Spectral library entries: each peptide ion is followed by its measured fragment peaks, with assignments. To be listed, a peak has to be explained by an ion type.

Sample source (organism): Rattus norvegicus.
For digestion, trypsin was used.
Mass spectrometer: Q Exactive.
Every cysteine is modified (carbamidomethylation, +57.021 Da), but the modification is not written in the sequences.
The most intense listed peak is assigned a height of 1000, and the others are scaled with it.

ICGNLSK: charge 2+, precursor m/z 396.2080
60.045,10 [imm S]
84.081,63 [imm K-17]
86.097,1000 [imm L/I]
129.102,117 [y1-18]
130.087,15 [y1-17]
133.043,16 [imm C(cam)]
147.113,17 [y1]
234.145,68 [y2]
274.123,14 [b2]
332.101,112 [int(CGN)]
417.191,13 [a4]
445.182,21 [b4]
518.285,82 [y5]
678.330,173 [y6]
Est. probability: 0.95

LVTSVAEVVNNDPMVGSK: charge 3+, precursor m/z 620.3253
129.102,298 [y1-18]
147.113,91 [y1]
185.165,783 [a2]
201.087,114 [int(AE)]
213.158,284 [b2]
288.158,87 [int(VTS)]
291.169,477 [y3]
300.158,77 [int(VAE)]
344.132,56 [int(DPM)]
390.242,96 [y4]
618.325,1000 [y6]
700.393,113 [b7]
781.441,100 [b8-18]
847.402,81 [y8]
961.453,351 [y9]
1060.521,88 [y10]
Est. probability: 0.99